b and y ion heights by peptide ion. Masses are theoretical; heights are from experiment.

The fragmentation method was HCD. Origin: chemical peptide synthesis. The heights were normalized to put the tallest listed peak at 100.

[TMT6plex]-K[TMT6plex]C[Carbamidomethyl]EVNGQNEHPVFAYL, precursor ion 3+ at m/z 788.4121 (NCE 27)
#1 132.1019/2 "y1"
#2 294.2177/4 "b1++"
#3 295.1652/11 "y2"
#4 438.7543/6 "b3++"
#5 488.2885/8 "b4++"
#6 513.2708/4 "y4"
#7 545.3100/6 "b5++"
#8 573.8207/2 "b6++"
#9 587.4281/4 "b1"
#10 637.8500/9 "b7++"
#11 694.8715/15 "b8++"
#12 709.3920/21 "y6"
#13 759.3928/81 "b9++"
#14 827.9222/100 "b10++"
#15 876.4486/4 "b11++"
#16 925.9828/8 "b12++"
#17 999.5170/6 "b13++"
#18 1035.0355/8 "b14++"
#19 1116.5673/2 "b15++"

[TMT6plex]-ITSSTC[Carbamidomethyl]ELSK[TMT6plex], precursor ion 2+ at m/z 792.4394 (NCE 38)
#1 343.2543/100 "b1"
#2 376.2757/89 "y1"
#3 444.3019/47 "b2"
#4 463.3078/80 "y2"
#5 531.3340/27 "b3"
#6 576.3918/47 "y3"
#7 618.3660/26 "b4"
#8 705.4344/18 "y4"
#9 719.4137/18 "b5"
#10 865.4651/27 "y5"
#11 879.4443/14 "b6"
#12 966.5128/26 "y6"
#13 1008.4869/47 "b7"
#14 1053.5448/19 "y7"
#15 1121.5710/26 "b8"
#16 1140.5768/28 "y8"
#17 1208.6030/19 "b9"
#18 1241.6245/57 "y9"

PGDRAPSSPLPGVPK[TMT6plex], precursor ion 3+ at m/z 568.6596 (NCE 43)
#1 155.0815/45 "b2"
#2 237.1679/9 "y2++"
#3 249.1270/1 "b5++"
#4 270.1085/1 "b3"
#5 297.6534/2 "b6++"
#6 341.1694/2 "b7++"
#7 376.2757/26 "y1"
#8 384.6854/3 "b8++"
#9 426.2096/7 "b4"
#10 433.2118/4 "b9++"
#11 473.3285/100 "y2"
#12 497.2467/4 "b5"
#13 572.3969/2 "y3"
#14 629.4184/4 "y4"
#15 681.3315/1 "b7"
#16 726.4711/7 "y5"
#17 768.3635/8 "b8"
#18 865.4163/1 "b9"
#19 978.5003/2 "b10"

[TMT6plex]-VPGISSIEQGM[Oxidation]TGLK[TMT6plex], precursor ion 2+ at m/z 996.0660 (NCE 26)
#1 329.2386/100 "b1"
#2 376.2757/15 "y1"
#3 483.3128/3 "b3"
#4 489.3598/3 "y2"
#5 546.3813/7 "y3"
#6 596.3969/11 "b4"
#7 647.4290/5 "y4"
#8 683.4290/5 "b5"
#9 770.4610/2 "b6"
#10 831.9503/86 "y14++"
#11 851.4858/7 "y6"
#12 883.5450/5 "b7"
#13 979.5444/7 "y7"
#14 1012.5876/6 "b8"
#15 1108.5870/8 "y8"
#16 1140.6462/4 "b9"
#17 1221.6710/2 "y9"
#18 1308.7031/3 "y10"
#19 1344.7031/2 "b11"
#20 1395.7351/8 "y11"
#21 1445.7507/2 "b12"
#22 1508.8192/1 "y12"
#23 1615.8563/4 "b14"
#24 1662.8934/42 "y14"

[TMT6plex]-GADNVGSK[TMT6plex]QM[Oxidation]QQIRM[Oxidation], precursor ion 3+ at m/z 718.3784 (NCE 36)
#1 166.0532/10 "y1"
#2 287.1917/11 "b1"
#3 322.1544/5 "y2"
#4 358.2288/13 "b2"
#5 435.2384/3 "y3"
#6 473.2557/100 "b3"
#7 563.2970/3 "y4"
#8 587.2986/36 "b4"
#9 594.3429/46 "b8++"
#10 658.3721/80 "b9++"
#11 662.3574/7 "y8++"
#12 686.3671/38 "b5"
#13 731.8898/10 "b10++"
#14 743.3885/10 "b6"
#15 795.9191/10 "b11++"
#16 830.4205/3 "b7"
#17 840.9398/7 "y12++"
#18 859.9484/11 "b12++"
#19 916.4905/13 "b13++"

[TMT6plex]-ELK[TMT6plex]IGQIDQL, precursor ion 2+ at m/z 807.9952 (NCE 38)
#1 132.1019/1 "y1"
#2 260.1605/3 "y2"
#3 359.2128/21 "b1"
#4 375.1874/2 "y3"
#5 472.2969/10 "b2"
#6 500.3338/17 "b5++"
#7 564.3631/62 "b6++"
#8 620.9051/15 "b7++"
#9 678.4186/100 "b8++"
#10 742.4479/16 "b9++"
#11 829.5547/8 "b3"
#12 942.6389/4 "b4"
#13 999.6603/3 "b5"
#14 1127.7189/6 "b6"
#15 1143.6935/2 "y8"
#16 1240.8030/1 "b7"
#17 1256.7776/2 "y9"
#18 1355.8298/2 "b8"

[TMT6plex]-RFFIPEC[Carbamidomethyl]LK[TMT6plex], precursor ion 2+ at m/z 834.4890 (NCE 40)
#1 376.2757/50 "y1"
#2 386.2713/36 "b1"
#3 445.7761/1 "b5++"
#4 489.3598/17 "y2"
#5 510.2974/2 "b6++"
#6 533.3397/6 "b2"
#7 590.3127/4 "b7++"
#8 649.3904/25 "y3"
#9 680.4081/22 "b3"
#10 778.4330/8 "y4"
#11 793.4922/18 "b4"
#12 875.4858/100 "y5"
#13 890.5450/2 "b5"
#14 988.5699/12 "y6"
#15 1019.5876/19 "b6"
#16 1135.6383/8 "y7"
#17 1179.6182/4 "b7"
#18 1282.7067/9 "y8"
#19 1292.7023/5 "b8"

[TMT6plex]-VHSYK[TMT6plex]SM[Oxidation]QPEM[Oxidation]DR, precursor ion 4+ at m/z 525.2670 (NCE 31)
#1 175.1190/15 "y1"
#2 233.6524/13 "b2++"
#3 277.1684/11 "b3++"
#4 290.1459/3 "y2"
#5 329.2386/9 "b1"
#6 332.1420/35 "y5++"
#7 358.5551/28 "b5+++"
#8 358.7001/5 "b4++"
#9 387.5658/22 "b6+++"
#10 436.5776/34 "b7+++"
#11 437.1813/7 "y3"
#12 466.2975/19 "b2"
#13 479.2638/72 "b8+++"
#14 537.3290/30 "b5++"
#15 544.9235/1 "y11+++"
#16 553.3296/6 "b3"
#17 554.6289/5 "b10+++"
#18 566.2239/10 "y4"
#19 580.8450/14 "b6++"
#20 641.9830/3 "b12+++"
#21 654.3627/30 "b7++"
#22 663.2767/100 "y5"
#23 691.8339/7 "y9++"
#24 718.3920/22 "b8++"
#25 773.3656/5 "y10++"
#26 791.3352/14 "y6"
#27 816.8816/4 "y11++"
#28 938.3706/2 "y7"
#29 1025.4027/3 "y8"

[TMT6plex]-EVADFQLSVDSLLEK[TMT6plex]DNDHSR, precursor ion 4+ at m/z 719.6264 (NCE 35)
#1 175.1190/6 "y1"
#2 262.1510/2 "y2"
#3 359.2128/4 "b1"
#4 399.2099/25 "y3"
#5 458.2812/11 "b2"
#6 529.3184/12 "b3"
#7 550.7859/6 "y7++"
#8 615.3073/7 "y8++"
#9 628.2798/10 "y5"
#10 644.3453/100 "b4"
#11 671.8492/14 "y9++"
#12 728.3913/7 "y10++"
#13 743.3067/2 "y6"
#14 771.9073/28 "y11++"
#15 791.4137/28 "b5"
#16 829.4208/37 "y12++"
#17 878.9550/22 "y13++"
#18 919.4723/39 "b6"
#19 922.4710/43 "y14++"
#20 979.0131/21 "y15++"
#21 1032.5563/4 "b7"
#22 1100.5646/2 "y7"
#23 1119.5884/2 "b8"
#24 1229.6072/2 "y8"

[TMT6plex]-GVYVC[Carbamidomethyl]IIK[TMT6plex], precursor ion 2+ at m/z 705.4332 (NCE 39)
#1 287.1917/55 "b1"
#2 376.2757/100 "y1"
#3 386.2601/81 "b2"
#4 489.3598/50 "y2"
#5 549.3234/74 "b3"
#6 602.4438/23 "y3"
#7 648.3918/47 "b4"
#8 762.4745/43 "y4"
#9 808.4225/49 "b5"
#10 861.5429/18 "y5"
#11 921.5065/26 "b6"
#12 1024.6062/16 "y6"
#13 1034.5906/12 "b7"
#14 1123.6747/3 "y7"

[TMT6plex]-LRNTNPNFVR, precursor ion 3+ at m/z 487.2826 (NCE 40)
#1 175.1190/100 "y1"
#2 250.1813/22 "b2++"
#3 274.1874/12 "y2"
#4 307.2028/8 "b3++"
#5 316.6794/19 "y5++"
#6 343.2543/14 "b1"
#7 357.7266/6 "b4++"
#8 414.7481/54 "b5++"
#9 421.2558/18 "y3"
#10 463.2745/15 "b6++"
#11 499.3554/2 "b2"
#12 520.2960/71 "b7++"
#13 535.2987/17 "y4"
#14 559.2967/2 "y9++"
#15 593.8301/10 "b8++"
#16 632.3515/44 "y5"
#17 643.3644/5 "b9++"
#18 714.4460/4 "b4"
#19 746.3944/5 "y6"
#20 828.4889/5 "b5"
#21 847.4421/4 "y7"
#22 961.4850/4 "y8"
#23 1039.5846/4 "b7"

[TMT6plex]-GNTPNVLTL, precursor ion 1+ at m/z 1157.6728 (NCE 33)
#1 233.1496/2 "y2"
#2 287.1917/8 "b1"
#3 401.2346/35 "b2"
#4 502.2823/100 "b3"
#5 599.3350/2 "b4"
#6 656.3978/9 "y6"
#7 713.3780/66 "b5"
#8 757.4454/2 "y7"
#9 812.4464/85 "b6"
#10 925.5305/60 "b7"
#11 1026.5781/23 "b8"